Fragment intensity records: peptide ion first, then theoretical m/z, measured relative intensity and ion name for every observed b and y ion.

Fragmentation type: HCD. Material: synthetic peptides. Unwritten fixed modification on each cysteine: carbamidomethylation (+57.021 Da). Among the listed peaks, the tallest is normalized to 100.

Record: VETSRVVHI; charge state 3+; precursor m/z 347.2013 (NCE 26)
	132.10:14 = y1
	229.12:13 = b2
	269.16:36 = y2
	406.24:70 = y7(2+)
	470.76:100 = y8(2+)
	573.30:6 = b5
	623.40:5 = y5
	672.37:62 = b6
	710.43:8 = y6
	771.44:8 = b7

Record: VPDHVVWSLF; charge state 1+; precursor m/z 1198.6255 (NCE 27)
	449.21:42 = b4
	548.28:100 = b5
	647.35:81 = b6
	833.43:34 = b7
	887.48:10 = y7
	920.46:32 = b8
	1033.55:21 = b9

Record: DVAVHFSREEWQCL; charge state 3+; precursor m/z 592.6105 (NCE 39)
	132.10:84 = y1
	215.10:100 = b2
	286.14:100 = b3
	292.13:52 = y2
	522.27:16 = b5
	585.78:25 = b10(2+)
	678.82:16 = b11(2+)
	1170.55:29 = b10

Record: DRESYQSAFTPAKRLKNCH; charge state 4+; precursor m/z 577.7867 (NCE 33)
	156.08:86 = y1
	272.14:3 = b2
	316.11:8 = y2
	326.14:6 = b5(2+)
	375.21:12 = y9(3+)
	390.17:6 = b6(2+)
	401.18:4 = b3
	408.89:3 = y10(3+)
	430.15:5 = y3
	433.69:7 = b7(2+)
	457.92:2 = y11(3+)
	469.20:2 = b8(2+)
	478.27:2 = y7(2+)
	481.59:4 = y12(3+)
	488.21:36 = b4
	510.61:2 = y13(3+)
	513.78:4 = y8(2+)
	558.25:2 = y4
	562.31:100 = y9(2+)
	593.26:4 = b10(2+)
	612.84:42 = y10(2+)
	651.27:53 = b5
	671.33:2 = y5
	686.37:50 = y11(2+)
	721.89:25 = y12(2+)
	765.40:49 = y13(2+)
	779.33:18 = b6
	827.43:3 = y6
	866.36:9 = b7
	937.40:9 = b8
	955.53:3 = y7
	1123.62:10 = y9

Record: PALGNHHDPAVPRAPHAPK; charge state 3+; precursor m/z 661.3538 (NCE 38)
	147.11:39 = y1
	169.10:40 = b2
	244.17:100 = y2
	315.20:16 = y3
	421.70:14 = b8(2+)
	505.74:5 = b10(2+)
	570.84:20 = y11(2+)
	590.30:17 = b6
	727.36:12 = b7
	834.43:24 = b16(2+)
	842.39:48 = b8
	873.51:22 = y8
	1109.55:6 = b11
	1140.66:32 = y11

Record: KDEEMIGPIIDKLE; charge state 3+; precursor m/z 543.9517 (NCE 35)
	148.06:21 = y1
	244.13:44 = b2
	261.14:10 = y2
	309.18:6 = y5(2+)
	373.17:7 = b3
	373.67:4 = b6(2+)
	389.24:26 = y3
	402.18:4 = b7(2+)
	414.25:66 = y7(2+)
	442.76:8 = y8(2+)
	450.71:2 = b8(2+)
	502.21:24 = b4
	504.27:56 = y4
	617.35:100 = y5
	633.25:92 = b5
	730.43:35 = y6
	746.34:27 = b6
	803.36:77 = b7
	827.49:15 = y7
	884.51:14 = y8
	900.41:2 = b8
	1013.50:9 = b9
	1126.58:1 = b10

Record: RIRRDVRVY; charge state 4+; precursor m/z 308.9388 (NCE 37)
	182.08:35 = y1
	194.80:25 = b4(3+)
	213.65:26 = b3(2+)
	233.15:100 = b5(3+)
	266.17:14 = b6(3+)
	270.19:18 = b2
	281.15:4 = y2
	291.70:23 = b4(2+)
	349.21:8 = b5(2+)
	398.75:68 = b6(2+)
	426.29:18 = b3
	437.25:22 = y3
	536.32:42 = y4
	651.35:10 = y5

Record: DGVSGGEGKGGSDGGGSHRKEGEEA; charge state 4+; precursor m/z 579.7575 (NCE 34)
	173.06:4 = b2
	219.10:1 = y2
	272.12:6 = b3
	359.16:2 = b4
	405.16:1 = y4
	409.70:1 = y7(2+)
	416.18:1 = b5
	473.20:1 = b6
	478.23:1 = y8(2+)
	521.75:1 = y9(2+)
	534.20:1 = y5
	550.26:1 = y10(2+)
	553.26:1 = y17(3+)
	572.26:4 = y18(3+)
	578.77:1 = y11(2+)
	607.28:6 = y12(2+)
	615.28:1 = y19(3+)
	634.28:7 = y20(3+)
	637.96:1 = b21(3+)
	653.29:28 = y21(3+)
	662.30:1 = y6
	664.79:1 = y13(2+)
	682.30:100 = y22(3+)
	708.31:1 = y14(2+)
	715.32:5 = y23(3+)
	734.33:1 = y24(3+)
	736.82:1 = y15(2+)
	765.33:8 = y16(2+)
	818.40:1 = y7
	829.38:1 = y17(2+)
	857.89:2 = y18(2+)
	922.41:1 = y19(2+)
	950.92:1 = y20(2+)
	979.43:1 = y21(2+)
	1213.56:1 = y12

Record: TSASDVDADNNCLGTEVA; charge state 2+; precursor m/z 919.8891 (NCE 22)
	189.12:73 = y2
	318.17:11 = y3
	347.16:9 = b4
	419.21:6 = y4
	462.18:24 = b5
	476.24:35 = y5
	561.25:100 = b6
	589.32:12 = y6
	676.28:59 = b7
	747.32:74 = b8
	749.35:22 = y7
	862.34:58 = b9
	863.39:9 = y8
	976.39:31 = b10
	977.44:13 = y9
	1090.43:46 = b11
	1092.46:24 = y10
	1163.50:10 = y11
	1250.46:31 = b12
	1278.53:17 = y12
	1363.54:61 = b13
	1420.56:26 = b14
	1521.61:21 = b15
	1650.65:46 = b16
	1650.69:46 = y16

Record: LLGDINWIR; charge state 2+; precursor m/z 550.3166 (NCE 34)
	175.12:14 = y1
	227.18:19 = b2
	284.20:4 = b3
	288.20:4 = y2
	399.22:4 = b4
	437.23:2 = y7(2+)
	474.28:2 = y3
	588.33:14 = y4
	701.41:21 = y5
	816.44:9 = y6
	873.46:100 = y7
	986.54:17 = y8

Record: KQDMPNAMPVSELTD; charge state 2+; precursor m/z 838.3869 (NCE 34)
	134.04:9 = y1
	235.09:87 = y2
	257.16:6 = b2
	348.18:9 = y3
	372.19:13 = b3
	393.18:17 = b7(2+)
	458.70:7 = b8(2+)
	503.23:28 = b4
	507.23:11 = b9(2+)
	556.77:3 = b10(2+)
	564.25:22 = y5
	600.28:9 = b5
	714.32:9 = b6
	760.37:27 = y7
	785.36:43 = b7
	891.41:4 = y8
	916.40:100 = b8
	1013.45:5 = b9
	1112.52:13 = b10

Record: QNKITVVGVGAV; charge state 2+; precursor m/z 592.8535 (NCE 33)
	118.09:100 = y1
	189.12:71 = y2
	243.11:11 = b2
	246.14:54 = y3
	342.71:6 = b6(2+)
	345.21:12 = y4
	371.20:18 = b3
	402.23:18 = y5
	420.75:20 = b8(2+)
	470.28:15 = b9(2+)
	484.29:22 = b4
	498.80:12 = b10(2+)
	501.30:18 = y6
	585.34:17 = b5
	684.40:30 = b6
	783.47:24 = b7
	840.49:89 = b8
	939.56:16 = b9
	942.60:5 = y10
	996.58:18 = b10
	1067.62:5 = b11

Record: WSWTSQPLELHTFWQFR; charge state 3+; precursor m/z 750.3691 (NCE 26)
	175.12:14 = y1
	274.12:27 = b2
	511.25:4 = y7(2+)
	632.32:4 = y9(2+)
	636.33:5 = y4
	737.39:100 = y11(2+)
	783.39:6 = y5
	801.41:12 = y12(2+)
	844.93:57 = y13(2+)
	884.44:15 = y6
	895.45:88 = y14(2+)
	988.49:78 = y15(2+)
	1021.50:15 = y7
	1032.01:38 = y16(2+)

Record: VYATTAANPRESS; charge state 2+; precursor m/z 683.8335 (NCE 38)
	106.05:1 = y1
	193.08:1 = y2
	263.14:100 = b2
	322.12:1 = y3
	334.18:20 = b3
	435.22:3 = b4
	466.73:1 = y9(2+)
	478.23:4 = y4
	517.25:1 = y10(2+)
	575.28:59 = y5
	607.31:1 = b6
	689.32:31 = y6
	760.36:52 = y7
	831.40:55 = y8
	889.44:1 = b9
	932.44:50 = y9
	1033.49:44 = y10
	1104.53:59 = y11
	1267.59:6 = y12